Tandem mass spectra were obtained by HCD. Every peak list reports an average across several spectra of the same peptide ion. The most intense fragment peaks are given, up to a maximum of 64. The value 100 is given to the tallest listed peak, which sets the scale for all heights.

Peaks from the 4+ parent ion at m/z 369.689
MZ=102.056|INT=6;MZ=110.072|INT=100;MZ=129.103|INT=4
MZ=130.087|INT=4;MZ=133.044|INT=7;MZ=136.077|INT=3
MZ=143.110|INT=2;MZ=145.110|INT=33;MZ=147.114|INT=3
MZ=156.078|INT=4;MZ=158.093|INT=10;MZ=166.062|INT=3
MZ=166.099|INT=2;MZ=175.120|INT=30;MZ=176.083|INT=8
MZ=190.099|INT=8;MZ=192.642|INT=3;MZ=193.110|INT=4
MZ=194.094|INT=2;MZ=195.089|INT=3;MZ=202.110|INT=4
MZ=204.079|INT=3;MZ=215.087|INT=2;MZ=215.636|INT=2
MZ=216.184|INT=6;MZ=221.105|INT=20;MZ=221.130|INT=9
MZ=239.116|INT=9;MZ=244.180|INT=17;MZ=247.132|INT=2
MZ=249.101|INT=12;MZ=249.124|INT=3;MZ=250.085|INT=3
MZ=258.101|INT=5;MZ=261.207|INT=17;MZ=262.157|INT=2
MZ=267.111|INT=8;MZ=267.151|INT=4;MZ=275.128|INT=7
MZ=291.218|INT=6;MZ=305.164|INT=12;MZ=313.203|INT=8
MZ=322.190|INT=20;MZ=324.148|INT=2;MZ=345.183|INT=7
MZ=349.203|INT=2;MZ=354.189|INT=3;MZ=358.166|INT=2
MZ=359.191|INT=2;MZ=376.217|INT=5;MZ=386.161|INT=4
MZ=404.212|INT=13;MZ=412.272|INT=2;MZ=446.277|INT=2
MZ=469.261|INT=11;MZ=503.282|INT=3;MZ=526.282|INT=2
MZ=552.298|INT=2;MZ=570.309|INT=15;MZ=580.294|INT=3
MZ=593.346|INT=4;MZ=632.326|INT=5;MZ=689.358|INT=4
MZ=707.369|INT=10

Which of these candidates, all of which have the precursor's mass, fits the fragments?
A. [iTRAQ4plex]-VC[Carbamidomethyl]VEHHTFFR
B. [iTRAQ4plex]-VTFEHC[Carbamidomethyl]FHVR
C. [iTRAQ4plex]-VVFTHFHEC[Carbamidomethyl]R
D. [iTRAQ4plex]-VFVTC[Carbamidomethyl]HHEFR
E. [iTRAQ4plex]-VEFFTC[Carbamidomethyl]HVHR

Candidate A. Matched b and y ions stand at 10 for A, 2 for B, 2 for C, 3 for D and 2 for E.

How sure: 0.99
Annotated peaks: 175.12 [y1], 322.19 [y2], 469.26 [y3], 570.31 [y4], 707.37 [y5], 354.19 [y5++], 244.18 [b1], 404.21 [b2], 503.28 [b3], 632.33 [b4], 158.09 [y1-NH3], 305.16 [y2-NH3], 552.30 [y4-H2O], 689.36 [y5-H2O], 345.18 [y5-H2O++], 216.18 [a1], 376.22 [a2], 221.11 [HT-H2O internal], 221.13 [TF-CO internal], 239.12 [HT internal], 247.13 [HH-CO internal], 249.10 [EH-H2O internal], 249.12 [TF internal], 267.11 [EH internal], 275.13 [HH internal], 102.06 [E immonium], 110.07 [H immonium], 133.04 [C(cam) immonium], 145.11 [whole tag]